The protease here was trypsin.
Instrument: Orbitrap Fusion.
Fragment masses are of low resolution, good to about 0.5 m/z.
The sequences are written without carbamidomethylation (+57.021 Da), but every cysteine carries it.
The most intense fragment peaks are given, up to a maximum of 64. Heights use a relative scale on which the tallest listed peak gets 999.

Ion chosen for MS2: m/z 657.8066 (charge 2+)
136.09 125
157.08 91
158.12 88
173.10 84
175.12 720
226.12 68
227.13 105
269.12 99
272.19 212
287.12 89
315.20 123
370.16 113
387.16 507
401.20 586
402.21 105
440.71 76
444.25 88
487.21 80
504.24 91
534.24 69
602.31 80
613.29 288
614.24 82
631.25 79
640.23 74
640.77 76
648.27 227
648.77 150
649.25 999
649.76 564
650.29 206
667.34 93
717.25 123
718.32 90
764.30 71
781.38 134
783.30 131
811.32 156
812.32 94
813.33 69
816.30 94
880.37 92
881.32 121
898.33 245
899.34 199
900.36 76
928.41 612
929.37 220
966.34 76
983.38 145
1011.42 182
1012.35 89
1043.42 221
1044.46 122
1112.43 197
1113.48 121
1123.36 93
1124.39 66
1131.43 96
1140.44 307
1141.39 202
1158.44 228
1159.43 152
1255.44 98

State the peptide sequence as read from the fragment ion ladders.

The precursor m/z of 657.8066 at charge 2+ translates to a neutral mass of 1313.599 Da.

The y ladder begins at 19.018 (water plus a proton) and is read from the C-terminus:
y1 175.12: +156.10 = R
y(n) 504.24: +329.12 = an unassigned stretch
y(n) 667.34: +163.10 = Y
y(n) 781.38: +114.04 = N
y(n) 928.41: +147.03 = F
y(n) 1043.42: +115.01 = D
y(n) 1158.44: +115.02 = D
From the final y ion to the whole peptide (MH+): 156.17 = R

The b ladder begins at 1.007 (a proton) and is read from the N-terminus:
b2 272.19: +271.18 = a gap consistent with D + R
b3 387.16: +114.97 = D
b4 534.24: +147.08 = F
b5 648.27: +114.03 = N
b6 811.32: +163.05 = Y
b7 898.33: +87.01 = S
b8 1011.42: +113.09 = L/I
b9 1140.44: +129.02 = E
Last b ion to whole peptide (MH+, less water): 156.16 = R

This spectrum was matched to RDDFNYSLER, which has a computed mass of 1313.600 Da. The masses do not tell L from I, so that choice is not read from the ladders.

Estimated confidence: 0.99
Peak identities: {"immonium Y": 136.09, "y1-18": 157.08, "y1": 175.12, "b2": 272.19, "y2-17": 287.12, "b3-17": 370.16, "b3": 387.16, "b7-18(2+)": 440.71, "y4-17": 487.21, "y4": 504.24, "b4": 534.24, "b5-17": 631.25, "b5": 648.27, "parent-18(2+)": 649.25, "parent-17(2+)": 649.76, "y5": 667.34, "y6-17": 764.30, "y6": 781.38, "a6": 783.30, "b6": 811.32, "b6 iso1": 812.32, "b7-18": 880.37, "b7-17": 881.32, "b7": 898.33, "y7": 928.41, "y7 iso1": 929.37, "b8": 1011.42, "b8 iso1": 1012.35, "y8": 1043.42, "y8 iso1": 1044.46, "b9-17": 1123.36, "b9-17 iso1": 1124.39, "b9": 1140.44, "b9 iso1": 1141.39, "y9": 1158.44, "y9 iso1": 1159.43}